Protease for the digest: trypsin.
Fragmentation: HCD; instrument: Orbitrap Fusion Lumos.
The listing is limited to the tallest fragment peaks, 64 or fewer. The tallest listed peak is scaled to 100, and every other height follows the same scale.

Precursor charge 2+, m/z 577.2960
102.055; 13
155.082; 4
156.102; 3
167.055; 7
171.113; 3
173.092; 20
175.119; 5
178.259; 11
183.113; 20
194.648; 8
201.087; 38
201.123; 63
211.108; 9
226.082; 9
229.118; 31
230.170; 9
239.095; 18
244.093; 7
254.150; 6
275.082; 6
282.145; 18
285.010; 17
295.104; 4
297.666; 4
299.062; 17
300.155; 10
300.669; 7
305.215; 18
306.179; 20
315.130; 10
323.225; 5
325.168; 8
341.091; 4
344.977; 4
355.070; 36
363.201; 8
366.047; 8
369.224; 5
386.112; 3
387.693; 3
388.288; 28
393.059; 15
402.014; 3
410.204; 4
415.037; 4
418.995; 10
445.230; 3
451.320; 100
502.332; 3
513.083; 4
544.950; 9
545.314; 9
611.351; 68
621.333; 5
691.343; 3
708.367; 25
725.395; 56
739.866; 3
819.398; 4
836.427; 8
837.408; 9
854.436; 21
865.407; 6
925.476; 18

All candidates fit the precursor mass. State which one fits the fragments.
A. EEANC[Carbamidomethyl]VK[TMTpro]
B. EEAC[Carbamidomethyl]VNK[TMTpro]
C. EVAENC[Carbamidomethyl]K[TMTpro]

Answer: C (EVAENC[Carbamidomethyl]K[TMTpro]). Matched b and y ions: 1 for A, 1 for B and 7 for C.

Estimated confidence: very strong, 99%
What each peak is: y(1)+ (451.320), y(2)+ (611.351), y(3)+ (725.395), y(4)+ (854.436), y(5)+ (925.476), b(2)+ (229.118), b(3)+ (300.155), y(3)-NH3+ (708.367), y(4)-H2O+ (836.427), y(4)-NH3+ (837.408), b(2)-H2O+ (211.108), b(3)-H2O+ (282.145), a(1)+ (102.055), a(2)+ (201.123), internal-VA (171.113), internal-AE-CO (173.092), internal-AE (201.087), internal-EN-H2O (226.082), internal-EN (244.093), internal-NC[Carbamidomethyl] (275.082), internal-AEN (315.130), intact tag (305.215)